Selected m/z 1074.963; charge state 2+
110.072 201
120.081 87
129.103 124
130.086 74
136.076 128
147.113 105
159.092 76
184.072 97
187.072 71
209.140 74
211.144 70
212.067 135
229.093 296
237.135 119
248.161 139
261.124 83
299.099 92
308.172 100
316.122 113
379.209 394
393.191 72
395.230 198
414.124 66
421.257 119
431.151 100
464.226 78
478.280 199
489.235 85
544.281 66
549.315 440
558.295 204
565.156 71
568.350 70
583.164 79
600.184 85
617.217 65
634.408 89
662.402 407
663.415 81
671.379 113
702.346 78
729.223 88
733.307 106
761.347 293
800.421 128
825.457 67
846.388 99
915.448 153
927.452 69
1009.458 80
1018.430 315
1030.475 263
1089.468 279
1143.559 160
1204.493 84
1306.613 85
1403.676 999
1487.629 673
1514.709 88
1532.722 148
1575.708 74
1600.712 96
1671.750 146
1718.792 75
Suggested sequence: NNSDGEEPYIDDELYFTK 99%
Protein's organism: Saccharomyces cerevisiae
Measured neutral mass: 2147.911 Da
Termini: one end was not made by the enzyme
Order not fixed by the main ion series: G5-E6
What each peak is:
  147.113 y1
  248.161 y2
  395.230 y3
  558.295 y4
  671.379 y5
  800.421 y6
  915.448 y7
  1030.475 y8
  1143.559 y9
  1306.613 y10
  1403.676 y11
  702.346 y11++
  1532.722 y12
  1718.792 y14
  229.093 b2
  316.122 b3
  431.151 b4
  617.217 b6
  129.103 y1-H2O
  130.086 y1-NH3
  1514.709 y12-H2O
  212.067 b2-NH3
  299.099 b3-NH3
  414.124 b4-NH3
  600.184 b6-NH3
  187.072 int(GE)
  261.124 int(PY)
  489.235 int(PYID)
  733.307 int(PYIDDE)
  120.081 imm(F)
  136.076 imm(Y)

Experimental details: Species: Saccharomyces cerevisiae. Recorded for this sample: material: affinity-purified protein complexes from cell lysate; medium: YPD rich medium; time: grown to OD600 1.0; extract: anti-FLAG or IgG bead affinity purification, on-bead trypsin digest. Cleavage enzyme: trypsin. Precursors were fragmented using HCD; instrument: Q Exactive HF.